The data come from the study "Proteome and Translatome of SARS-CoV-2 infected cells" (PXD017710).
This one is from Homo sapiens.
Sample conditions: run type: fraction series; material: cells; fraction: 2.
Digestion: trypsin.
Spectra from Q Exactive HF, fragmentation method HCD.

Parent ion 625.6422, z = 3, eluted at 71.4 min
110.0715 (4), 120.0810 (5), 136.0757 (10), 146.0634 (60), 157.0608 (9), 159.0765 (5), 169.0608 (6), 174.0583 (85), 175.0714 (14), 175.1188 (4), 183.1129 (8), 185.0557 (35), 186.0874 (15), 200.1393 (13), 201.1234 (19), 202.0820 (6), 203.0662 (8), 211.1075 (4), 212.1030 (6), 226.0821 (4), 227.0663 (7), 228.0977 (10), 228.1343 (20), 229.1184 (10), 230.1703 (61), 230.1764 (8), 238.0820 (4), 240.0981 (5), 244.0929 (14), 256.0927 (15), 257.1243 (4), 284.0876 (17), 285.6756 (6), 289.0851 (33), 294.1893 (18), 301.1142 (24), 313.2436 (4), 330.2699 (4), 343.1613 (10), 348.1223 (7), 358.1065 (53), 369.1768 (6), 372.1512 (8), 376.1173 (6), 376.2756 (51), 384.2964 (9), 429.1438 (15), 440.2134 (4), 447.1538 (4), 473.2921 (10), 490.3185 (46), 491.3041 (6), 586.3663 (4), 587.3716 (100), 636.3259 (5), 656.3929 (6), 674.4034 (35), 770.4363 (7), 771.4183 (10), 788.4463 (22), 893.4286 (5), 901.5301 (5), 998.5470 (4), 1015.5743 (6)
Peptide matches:
1. [+42.0106]-MDSAGQDINLNSPNK[+229.1629]: 0.99
Mods: acetylation on the N-terminus and a TMT 6/10/11-plex tag on K15; Elemental formula: C74[13C]4H128N21[15N]O29S; Precursor error: +0.3 ppm; Share of listed intensity explained: 84%; Protein match: Tumor protein D54 (TPD52L2, O43399); Position in protein: 1-15; Protein's organism: Homo sapiens; Neutral mass: 1873.905 Da; Order not fixed by the main ion series: G5-I8
Fragment annotation: 376.2756 y1, 490.3185 y2, 587.3716 y3, 294.1893 y3(2+), 674.4034 y4, 788.4463 y5, 901.5301 y6, 1015.5743 y7, 174.0583 b1, 289.0851 b2, 376.1173 b3, 447.1538 b4, 473.2921 y2-NH3, 285.6756 y3-NH3(2+), 656.3929 y4-H2O, 770.4363 y5-H2O, 771.4183 y5-NH3, 998.5470 y7-NH3, 358.1065 b3-H2O, 429.1438 b4-H2O, 146.0634 a1, 348.1223 a3, 159.0765 int SA, 175.0714 int DS-CO, 185.0557 int DS-H2O, 186.0874 int GQ, 200.1393 int IN-CO, 201.1234 int DI-CO, 202.0820 int NS, 203.0662 int DS, 212.1030 int PN, 228.1343 int IN, 229.1184 int DI, 244.0929 int QD, 257.1243 int AGQ, 301.1142 int GQD, 343.1613 int DIN, 372.1512 int AGQD, 230.1703 whole tag